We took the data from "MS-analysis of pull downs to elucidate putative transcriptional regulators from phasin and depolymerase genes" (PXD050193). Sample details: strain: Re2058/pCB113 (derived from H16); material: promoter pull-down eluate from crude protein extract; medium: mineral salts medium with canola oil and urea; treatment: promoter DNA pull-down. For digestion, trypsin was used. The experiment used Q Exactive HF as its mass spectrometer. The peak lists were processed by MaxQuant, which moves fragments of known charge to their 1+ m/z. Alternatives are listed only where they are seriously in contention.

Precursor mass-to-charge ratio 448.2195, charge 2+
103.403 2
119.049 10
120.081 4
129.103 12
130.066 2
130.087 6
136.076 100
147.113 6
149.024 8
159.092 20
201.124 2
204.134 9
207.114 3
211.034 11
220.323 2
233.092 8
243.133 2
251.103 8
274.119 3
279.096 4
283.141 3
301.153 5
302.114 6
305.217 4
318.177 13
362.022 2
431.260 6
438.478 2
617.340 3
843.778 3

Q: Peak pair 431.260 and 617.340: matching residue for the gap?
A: The gap amounts to 186.080; the matching residue is tryptophan (W) at residue mass 186.079.

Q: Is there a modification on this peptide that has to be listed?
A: No reportable modification.

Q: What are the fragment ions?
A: imm. Y = 136.08 | imm. W = 159.09 | y3 = 318.18 | y1-H2O = 129.10 | y2 = 204.13 | a2 = 251.10 | internal-DW = 302.11 | y1-NH3 = 130.09 | y1 = 147.11 | y4 = 431.26 | y3-NH3 = 301.15 | b2 = 279.10 | y5 = 617.34 | internal-DW-CO = 274.12

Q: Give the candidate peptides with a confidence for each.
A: YDWLNGK [0.99]

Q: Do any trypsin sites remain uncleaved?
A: There are none.

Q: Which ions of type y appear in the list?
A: y1, y2, y3, y4 and y5.

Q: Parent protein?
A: Probable ferrisiderophore receptor protein, TonB dependent (PHG126, Q7WXJ8), residues 531 to 537 (shared; other genes: 3).

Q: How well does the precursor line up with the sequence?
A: Referenced to the computed m/z of 448.2191, the error is +1.0 ppm.